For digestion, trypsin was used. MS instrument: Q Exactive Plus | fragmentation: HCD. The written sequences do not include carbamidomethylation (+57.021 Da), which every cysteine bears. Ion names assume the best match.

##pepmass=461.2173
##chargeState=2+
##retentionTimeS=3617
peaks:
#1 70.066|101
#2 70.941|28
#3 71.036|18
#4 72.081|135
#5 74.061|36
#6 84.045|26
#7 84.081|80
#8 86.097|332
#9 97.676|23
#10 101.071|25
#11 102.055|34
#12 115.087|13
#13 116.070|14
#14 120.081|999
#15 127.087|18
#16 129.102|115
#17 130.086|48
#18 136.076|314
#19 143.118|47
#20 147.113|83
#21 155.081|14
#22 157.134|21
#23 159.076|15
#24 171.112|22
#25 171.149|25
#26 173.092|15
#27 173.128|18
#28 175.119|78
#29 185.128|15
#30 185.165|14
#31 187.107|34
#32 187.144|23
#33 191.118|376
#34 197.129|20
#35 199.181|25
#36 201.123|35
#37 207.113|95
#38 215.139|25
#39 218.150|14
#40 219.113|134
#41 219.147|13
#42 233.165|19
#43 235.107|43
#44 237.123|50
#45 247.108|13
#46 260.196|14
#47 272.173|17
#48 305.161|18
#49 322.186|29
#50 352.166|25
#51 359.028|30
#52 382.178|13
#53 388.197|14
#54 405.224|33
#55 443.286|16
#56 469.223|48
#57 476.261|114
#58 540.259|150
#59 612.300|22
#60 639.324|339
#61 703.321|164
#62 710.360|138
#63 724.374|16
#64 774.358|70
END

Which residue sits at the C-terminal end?
Arginine, R.

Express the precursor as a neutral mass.
920.420 Da; that is (m/z − 1.00728) times 2.

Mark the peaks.
  175.119 y1
  322.186 y2
  469.223 y3
  540.259 y4
  703.321 y5
  352.166 y5^2
  774.358 y6
  219.113 b2
  382.178 b3
  305.161 y2-NH3
  405.224 y3-CH4SO
  476.261 y4-CH4SO
  639.324 y5-CH4SO
  710.360 y6-CH4SO
  191.118 a2
  207.113 internal-AY-CO
  235.107 internal-AY
  120.081 imm(F)
  136.076 imm(Y)

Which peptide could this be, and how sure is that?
{"FAYAM[Oxidation]FR": "secure"}

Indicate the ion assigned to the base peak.
The peak at m/z 120.081 comes from imm(F), that is, the immonium ion of phenylalanine.

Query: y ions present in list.
y1, y2, y3, y4, y5 and y6.

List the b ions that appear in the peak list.
b2 and b3.